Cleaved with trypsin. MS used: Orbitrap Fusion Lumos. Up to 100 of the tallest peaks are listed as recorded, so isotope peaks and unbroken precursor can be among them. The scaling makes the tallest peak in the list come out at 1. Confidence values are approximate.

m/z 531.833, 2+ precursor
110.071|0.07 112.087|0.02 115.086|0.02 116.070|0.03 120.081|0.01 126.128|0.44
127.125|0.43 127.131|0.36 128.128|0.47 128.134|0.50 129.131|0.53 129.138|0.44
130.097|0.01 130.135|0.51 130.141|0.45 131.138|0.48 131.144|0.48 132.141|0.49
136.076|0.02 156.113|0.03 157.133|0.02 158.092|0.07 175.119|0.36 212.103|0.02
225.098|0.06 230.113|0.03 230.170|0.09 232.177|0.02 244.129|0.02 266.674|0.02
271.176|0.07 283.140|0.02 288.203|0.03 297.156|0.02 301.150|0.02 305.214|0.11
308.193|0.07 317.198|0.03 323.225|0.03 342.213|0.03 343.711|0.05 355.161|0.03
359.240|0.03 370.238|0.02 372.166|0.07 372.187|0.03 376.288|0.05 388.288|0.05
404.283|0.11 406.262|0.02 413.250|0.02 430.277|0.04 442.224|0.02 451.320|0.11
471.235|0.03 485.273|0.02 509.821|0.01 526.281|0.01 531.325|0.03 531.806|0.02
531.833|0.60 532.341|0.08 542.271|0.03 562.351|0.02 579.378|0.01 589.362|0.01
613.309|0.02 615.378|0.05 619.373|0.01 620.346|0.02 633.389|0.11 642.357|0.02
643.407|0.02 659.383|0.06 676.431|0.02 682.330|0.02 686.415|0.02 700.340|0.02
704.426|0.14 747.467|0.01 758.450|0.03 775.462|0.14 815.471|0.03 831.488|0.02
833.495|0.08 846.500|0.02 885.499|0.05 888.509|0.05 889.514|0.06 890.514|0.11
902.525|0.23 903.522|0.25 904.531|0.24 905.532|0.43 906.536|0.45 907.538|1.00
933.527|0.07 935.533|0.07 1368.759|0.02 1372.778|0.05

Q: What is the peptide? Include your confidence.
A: [+304.2071]-VQTAALR (95%)

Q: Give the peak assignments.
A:
531.83: prec^2
129.13: reporter
130.14: reporter
128.13: reporter
132.14: reporter
131.14: reporter
131.14: reporter
128.13: reporter
130.14: reporter
126.13: reporter
129.14: reporter
127.13: reporter
127.13: reporter
175.12: y1
775.46: b5
704.43: b4
404.28: b1
633.39: b3
305.21: intact tag
271.18: y2-17
158.09: y1-17
659.38: y6
376.29: a1
615.38: b3-18
430.28: y4
372.19: QTAA internal
342.21: y3-17
288.20: y2
359.24: y3
642.36: y6-17
244.13: TAA internal
301.15: QTA internal
283.14: QTA-18 internal
112.09: immonium R-17
686.42: b4-18
676.43: a4
413.25: y4-17
747.47: a5

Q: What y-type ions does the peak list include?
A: y1, y2, y3, y4 and y6.

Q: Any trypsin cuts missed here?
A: No missed sites.

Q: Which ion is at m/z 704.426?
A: That's b4 at m/z 704.426, in other words the first 4 residues (VQTA), charge 1+.

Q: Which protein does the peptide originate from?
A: Importin subunit alpha-3 (Kpna4, O35343), residues 300 to 306; number of other genes with the same peptide: 1.